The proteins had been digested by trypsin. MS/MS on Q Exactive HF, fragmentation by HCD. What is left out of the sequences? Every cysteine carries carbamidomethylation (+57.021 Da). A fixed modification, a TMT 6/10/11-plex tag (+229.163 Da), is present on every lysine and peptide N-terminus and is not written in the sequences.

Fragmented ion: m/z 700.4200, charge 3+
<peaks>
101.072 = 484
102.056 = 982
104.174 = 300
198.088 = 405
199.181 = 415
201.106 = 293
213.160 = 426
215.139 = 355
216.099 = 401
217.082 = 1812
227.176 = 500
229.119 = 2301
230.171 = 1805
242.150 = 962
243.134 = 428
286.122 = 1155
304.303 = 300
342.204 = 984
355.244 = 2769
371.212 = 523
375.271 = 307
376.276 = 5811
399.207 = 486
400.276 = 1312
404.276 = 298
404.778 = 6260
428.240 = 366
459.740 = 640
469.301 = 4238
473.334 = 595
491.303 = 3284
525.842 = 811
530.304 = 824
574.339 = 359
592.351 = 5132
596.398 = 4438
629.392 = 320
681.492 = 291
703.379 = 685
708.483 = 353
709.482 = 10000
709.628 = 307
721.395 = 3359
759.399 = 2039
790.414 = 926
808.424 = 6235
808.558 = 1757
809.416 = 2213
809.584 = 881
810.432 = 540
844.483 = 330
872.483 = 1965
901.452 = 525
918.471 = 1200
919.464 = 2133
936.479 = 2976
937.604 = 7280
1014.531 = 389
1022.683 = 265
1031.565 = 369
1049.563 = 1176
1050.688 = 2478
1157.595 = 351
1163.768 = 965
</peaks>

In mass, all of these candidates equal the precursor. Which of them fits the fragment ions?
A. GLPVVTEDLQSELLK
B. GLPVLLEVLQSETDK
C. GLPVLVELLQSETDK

C. How many b and y ions match? 3 for A, 12 for B and 14 for C.

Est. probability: 0.99
Ion assignments:
376.276 → y1 +K
491.303 → y2 +D
592.351 → y3 +T
721.395 → y4 +E
808.424 → y5 +S
936.479 → y6 +Q
1049.563 → y7 +L
400.276 → b2 +GL
596.398 → b4 +PV
709.482 → b5 +L
808.558 → b6 +V
937.604 → b7 +E
1050.688 → b8 +L
1163.768 → b9 +L
574.339 → y3-H2O
703.379 → y4-H2O
790.414 → y5-H2O
918.471 → y6-H2O
919.464 → y6-NH3
459.740 → y6-H2O^2
1031.565 → y7-H2O
681.492 → a5
1022.683 → a8
198.088 → int(QS-H2O)
199.181 → int(LL-CO)
213.160 → int(VL)
215.139 → int(EL-CO)
216.099 → int(QS)
217.082 → int(SE)
227.176 → int(LL)
229.119 → int(VE)
242.150 → int(LQ)
243.134 → int(EL)
342.204 → int(LVE)
101.072 → Imm-Q
102.056 → Imm-E
230.171 → tag ion